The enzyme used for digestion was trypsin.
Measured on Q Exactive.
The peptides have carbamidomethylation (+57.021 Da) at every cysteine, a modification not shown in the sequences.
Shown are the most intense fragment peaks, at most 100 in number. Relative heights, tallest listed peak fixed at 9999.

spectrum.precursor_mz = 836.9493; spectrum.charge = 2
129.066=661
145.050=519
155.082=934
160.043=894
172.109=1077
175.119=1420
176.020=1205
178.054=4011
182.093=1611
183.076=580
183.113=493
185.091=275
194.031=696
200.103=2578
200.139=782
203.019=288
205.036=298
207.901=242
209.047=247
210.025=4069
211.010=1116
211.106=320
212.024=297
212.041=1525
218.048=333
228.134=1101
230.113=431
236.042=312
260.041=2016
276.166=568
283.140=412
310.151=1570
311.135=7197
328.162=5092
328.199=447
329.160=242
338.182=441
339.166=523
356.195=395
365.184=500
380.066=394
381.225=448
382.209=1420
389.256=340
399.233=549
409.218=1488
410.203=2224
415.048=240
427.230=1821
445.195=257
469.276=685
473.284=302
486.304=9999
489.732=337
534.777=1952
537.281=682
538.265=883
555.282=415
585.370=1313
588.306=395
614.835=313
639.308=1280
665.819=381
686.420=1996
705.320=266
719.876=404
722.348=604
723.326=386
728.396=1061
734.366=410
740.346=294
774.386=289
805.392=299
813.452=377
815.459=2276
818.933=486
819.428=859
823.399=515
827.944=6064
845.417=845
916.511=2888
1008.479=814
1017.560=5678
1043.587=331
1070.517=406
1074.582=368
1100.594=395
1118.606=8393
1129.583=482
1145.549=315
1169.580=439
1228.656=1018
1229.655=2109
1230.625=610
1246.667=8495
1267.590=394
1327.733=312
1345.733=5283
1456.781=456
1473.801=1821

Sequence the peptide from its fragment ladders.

Charge 2+ and m/z 836.9493 put the neutral mass of the precursor at 1671.884 Da.

y series, reading in from the C-terminus, initial value water plus a proton (19.018):
y1 175.119: +156.101 = R
y2 276.166: +101.047 = T
y4 486.304: +210.138 = a mass that would fit L/I + P
y5 585.370: +99.066 = V
y6 686.420: +101.050 = T
y7 815.459: +129.039 = E
y8 916.511: +101.052 = T
y9 1017.560: +101.049 = T
y10 1118.606: +101.046 = T
y11 1246.667: +128.061 = Q
y12 1345.733: +99.066 = V
y13 1473.801: +128.068 = Q
What remains between the final y ion and the whole peptide (MH+)? 199.09 = a mass that would fit A + Q

Start at 1.007 (a proton) and follow the b series from the N-terminus:
b2 200.103: +199.096 = a mass that would fit A + Q
b3 328.162: +128.059 = Q
b4 427.230: +99.068 = V

Putting the steps together: {199.096}QVQTTTETV{210.138}TR. This is not a full sequence.

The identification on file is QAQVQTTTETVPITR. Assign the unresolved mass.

Gap 199.096 -> QA (199.096)
Gap 210.138 -> PI (210.137)
Calculated mass 1671.879 Da; observed 1671.884 Da.

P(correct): 99%
Fragment matches: 172.11 a2+, 175.12 y1+, 182.09 b2-H2O+, 183.08 b2-NH3+, 200.10 b2+, 200.14 internal-QV-CO, 228.13 internal-QV, 230.11 internal-QT, 276.17 y2+, 310.15 b3-H2O+, 311.14 b3-NH3+, 328.16 b3+, 356.20 internal-QVQ, 399.23 y7-H2O++, 409.22 b4-H2O+, 410.20 b4-NH3+, 427.23 b4+, 469.28 y4-NH3+, 486.30 y4+, 537.28 b5-H2O+, 538.27 b5-NH3+, 585.37 y5+, 614.84 y11-H2O++, 639.31 b6-NH3+, 686.42 y6+, 728.40 y13-H2O++, 815.46 y7+, 827.94 parent-H2O++, 916.51 y8+, 1017.56 y9+, 1070.52 b10-H2O+, 1100.59 y10-H2O+, 1118.61 y10+, 1169.58 b11-H2O+, 1228.66 y11-H2O+, 1246.67 y11+, 1327.73 y12-H2O+, 1345.73 y12+, 1473.80 y13+